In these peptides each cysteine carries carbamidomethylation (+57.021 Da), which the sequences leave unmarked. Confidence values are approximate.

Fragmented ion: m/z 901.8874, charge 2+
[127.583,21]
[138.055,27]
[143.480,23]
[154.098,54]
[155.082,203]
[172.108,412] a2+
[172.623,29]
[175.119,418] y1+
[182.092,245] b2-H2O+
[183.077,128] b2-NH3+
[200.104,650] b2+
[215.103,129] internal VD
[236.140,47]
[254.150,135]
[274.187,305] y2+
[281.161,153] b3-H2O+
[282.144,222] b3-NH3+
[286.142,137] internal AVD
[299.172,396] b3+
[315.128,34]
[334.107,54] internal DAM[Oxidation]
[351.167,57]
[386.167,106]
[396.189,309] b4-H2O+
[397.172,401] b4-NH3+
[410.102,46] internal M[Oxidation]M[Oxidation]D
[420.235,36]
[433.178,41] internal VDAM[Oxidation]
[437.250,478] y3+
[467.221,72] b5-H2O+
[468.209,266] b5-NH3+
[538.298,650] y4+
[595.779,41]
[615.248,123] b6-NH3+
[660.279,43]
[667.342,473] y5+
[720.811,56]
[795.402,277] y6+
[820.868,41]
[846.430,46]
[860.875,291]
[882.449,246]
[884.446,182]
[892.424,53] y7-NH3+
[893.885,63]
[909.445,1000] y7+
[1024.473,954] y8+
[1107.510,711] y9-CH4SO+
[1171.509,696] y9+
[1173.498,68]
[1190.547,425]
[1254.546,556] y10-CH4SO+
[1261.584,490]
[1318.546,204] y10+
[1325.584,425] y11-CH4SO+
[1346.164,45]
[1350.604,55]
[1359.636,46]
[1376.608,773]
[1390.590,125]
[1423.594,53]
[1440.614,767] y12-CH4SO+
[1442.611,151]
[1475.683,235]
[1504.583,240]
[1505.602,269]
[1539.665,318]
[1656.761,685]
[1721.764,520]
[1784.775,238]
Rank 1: QAVDAM[Oxidation]M[Oxidation]DNQETYVR (0.99)
Formula: C72H115N21O29S2
Calculated mass: 1801.7611 Da
Precursor error: -0.5 ppm
Explained intensity: 64%
Bond coverage: 12 of 14
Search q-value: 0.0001
Observed mass: 1801.760 Da
Order not shown by the fragments: Q1-A2, D4-A5

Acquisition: The study covers Spodoptera frugiperda and Trichoplusia ni. Recorded for this sample: strain: High Five; material: cells; extract: tryptic peptides, high pH reversed-phase prefractionated; method: MaxQuant Andromeda peak list, HCD FTMS. Peptides were generated by digestion with trypsin. Processing: isotope clusters collapsed and converted to charge 1; other peaks left as measured.